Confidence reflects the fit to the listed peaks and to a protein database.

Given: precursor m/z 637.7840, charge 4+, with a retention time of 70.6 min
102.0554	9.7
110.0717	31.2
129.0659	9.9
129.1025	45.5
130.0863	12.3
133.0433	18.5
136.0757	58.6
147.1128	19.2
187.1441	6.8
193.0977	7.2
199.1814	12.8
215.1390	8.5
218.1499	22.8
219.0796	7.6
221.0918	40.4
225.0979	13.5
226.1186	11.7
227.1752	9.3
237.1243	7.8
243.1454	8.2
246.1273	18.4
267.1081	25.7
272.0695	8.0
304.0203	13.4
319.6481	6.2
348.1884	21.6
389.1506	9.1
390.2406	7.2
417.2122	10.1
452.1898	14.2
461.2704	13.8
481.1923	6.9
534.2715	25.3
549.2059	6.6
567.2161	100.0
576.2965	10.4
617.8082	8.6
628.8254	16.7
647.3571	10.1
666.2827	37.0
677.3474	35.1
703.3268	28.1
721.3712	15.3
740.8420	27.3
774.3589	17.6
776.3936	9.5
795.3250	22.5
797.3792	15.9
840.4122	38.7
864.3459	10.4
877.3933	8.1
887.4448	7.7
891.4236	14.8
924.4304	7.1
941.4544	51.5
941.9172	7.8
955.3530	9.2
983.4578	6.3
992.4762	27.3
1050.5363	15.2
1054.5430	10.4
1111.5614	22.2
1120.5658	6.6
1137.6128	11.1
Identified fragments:
y1 +K 147.1128
y2 +A 218.1499
y5 +GQM 534.2715
y6 +L 647.3571
y7 +E 776.3936
y8 +D 891.4236
y9 +T 992.4762
y10 +K 1120.5658
y11^2+ +N 617.8082
y13^2+ +DM 740.8420
y14^2+ +I 797.3792
y15^2+ +C[Carbamidomethyl] 877.3933
y16^2+ +E 941.9172
b2 +HE 267.1081
b4 +AN 452.1898
b5 +D 567.2161
b6 +V 666.2827
b7 +E 795.3250
b8 +C[Carbamidomethyl] 955.3530
y1-H2O 129.1025
y1-NH3 130.0863
b5-H2O 549.2059
internal VEC[Carbamidomethyl] 389.1506
immonium E 102.0554
immonium H 110.0717
immonium C(cam) 133.0433
Potential peptides:
#1 HEANDVEC[Carbamidomethyl]IDMNKTDELGQMAK, 0.99
PTMs: carbamidomethylation on C8
Mass error: +1.1 ppm
Bond coverage: 16 of 21
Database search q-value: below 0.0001
Looks chimeric with: YGLTYTDISNK/2 at m/z 637.82, with b2 221.0918, y3 348.1884, y4 461.2704, y5 576.2965, y6 677.3474, y7 840.4122, y8 941.4544, y9 1054.5430, y10 1111.5614

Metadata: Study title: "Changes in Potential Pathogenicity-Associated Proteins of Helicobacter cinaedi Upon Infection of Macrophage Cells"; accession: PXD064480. Source organism: Helicobacter cinaedi CCUG 18818 = ATCC BAA-847. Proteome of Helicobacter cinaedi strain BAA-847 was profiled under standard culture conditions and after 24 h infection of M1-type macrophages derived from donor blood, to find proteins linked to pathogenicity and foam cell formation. Digested with trypsin. MS/MS acquired on Q Exactive HF.